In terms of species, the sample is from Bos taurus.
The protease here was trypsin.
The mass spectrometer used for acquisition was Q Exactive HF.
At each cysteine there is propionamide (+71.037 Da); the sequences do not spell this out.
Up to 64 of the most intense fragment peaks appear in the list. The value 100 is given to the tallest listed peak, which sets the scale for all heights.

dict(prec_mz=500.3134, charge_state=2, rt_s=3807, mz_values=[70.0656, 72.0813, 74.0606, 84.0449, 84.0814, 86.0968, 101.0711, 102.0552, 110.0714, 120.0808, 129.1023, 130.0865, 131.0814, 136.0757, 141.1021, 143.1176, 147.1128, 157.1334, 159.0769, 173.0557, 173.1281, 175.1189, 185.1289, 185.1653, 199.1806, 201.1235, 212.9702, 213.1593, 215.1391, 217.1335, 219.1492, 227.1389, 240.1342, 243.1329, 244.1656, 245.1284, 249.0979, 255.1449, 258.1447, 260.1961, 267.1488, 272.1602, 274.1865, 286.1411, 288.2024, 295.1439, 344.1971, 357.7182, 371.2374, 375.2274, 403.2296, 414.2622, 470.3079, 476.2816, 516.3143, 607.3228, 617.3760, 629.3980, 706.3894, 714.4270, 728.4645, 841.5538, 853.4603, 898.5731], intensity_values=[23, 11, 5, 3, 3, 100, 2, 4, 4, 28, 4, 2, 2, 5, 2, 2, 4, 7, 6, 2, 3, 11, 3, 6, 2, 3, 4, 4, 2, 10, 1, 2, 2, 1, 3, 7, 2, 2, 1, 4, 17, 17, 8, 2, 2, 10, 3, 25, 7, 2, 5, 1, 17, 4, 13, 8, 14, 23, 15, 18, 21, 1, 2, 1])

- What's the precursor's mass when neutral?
  Computed: 998.612 Da. Method: (m/z − 1.00728) × 2.

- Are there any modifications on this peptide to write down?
  No modifications to list.

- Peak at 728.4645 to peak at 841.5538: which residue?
  It works out to 113.0893, which fits leucine or isoleucine (L/I) (residue mass 113.0841).

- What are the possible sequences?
  TGIVLLEVR
ID confidence: 99%
Runners-up: none

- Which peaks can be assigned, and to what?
  175.1189 [y1] | 274.1865 [y2] | 403.2296 [y3] | 516.3143 [y4] | 629.3980 [y5] | 728.4645 [y6] | 841.5538 [y7] | 898.5731 [y8] | 159.0769 [b2] | 272.1602 [b3] | 74.0606 [a1] | 131.0814 [a2] | 244.1656 [a3] | 185.1653 [IV-28 internal] | 213.1593 [IV internal] | 215.1391 [LE-28 internal] | 243.1329 [LE internal] | 72.0813 [imm V] | 84.0449 [imm E-18] | 86.0968 [imm L/I] | 102.0552 [imm E]

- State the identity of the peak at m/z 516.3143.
  It is y4 at m/z 516.3143: the last 4 residues (LEVR), charge 1+.

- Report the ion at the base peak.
  Identity of m/z 86.0968: imm L/I - the immonium ion of leucine or isoleucine.